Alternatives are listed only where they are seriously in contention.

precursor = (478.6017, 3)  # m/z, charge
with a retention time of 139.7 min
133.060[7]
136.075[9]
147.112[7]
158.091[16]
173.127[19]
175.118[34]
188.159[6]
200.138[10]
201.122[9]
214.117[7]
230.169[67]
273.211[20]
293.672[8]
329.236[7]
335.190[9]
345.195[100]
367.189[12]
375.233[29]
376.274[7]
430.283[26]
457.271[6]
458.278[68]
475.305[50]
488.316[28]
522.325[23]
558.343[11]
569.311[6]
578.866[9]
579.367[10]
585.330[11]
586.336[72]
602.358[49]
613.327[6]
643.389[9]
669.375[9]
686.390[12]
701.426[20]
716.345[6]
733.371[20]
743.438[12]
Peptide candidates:
1. [+229.1629]-DLQM[+15.9949]VNISLR, 99%
Molecular formula: C58[13C]4H109N16[15N]O19S; Matched intensity: 72%; Bond coverage: 8 of 9; Neutral mass: 1432.783 Da; Order not fixed by the main ion series: S8-L9
Fragment ions: y1-NH3 (158.091), int(IS-CO) (173.127), y1 (175.118), int(IS) (201.122), int(VN) (214.117), tag ion (230.169), b1 (345.195), y3 (375.233), a2 (430.283), precursor-CH4SO^3 (457.271), b2 (458.278), y4 (488.316), a3 (558.343), b3-NH3 (569.311), y5-NH3 (585.330), b3 (586.336), y5 (602.358), b4-CH4SO (669.375), y6 (701.426), b4-NH3 (716.345), b4 (733.371)

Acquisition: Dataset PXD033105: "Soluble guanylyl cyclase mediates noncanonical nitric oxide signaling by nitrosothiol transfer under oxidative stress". The study's record names Mus musculus and Rattus norvegicus. Cleavage enzyme: trypsin. Acquisition was done on Q Exactive HF.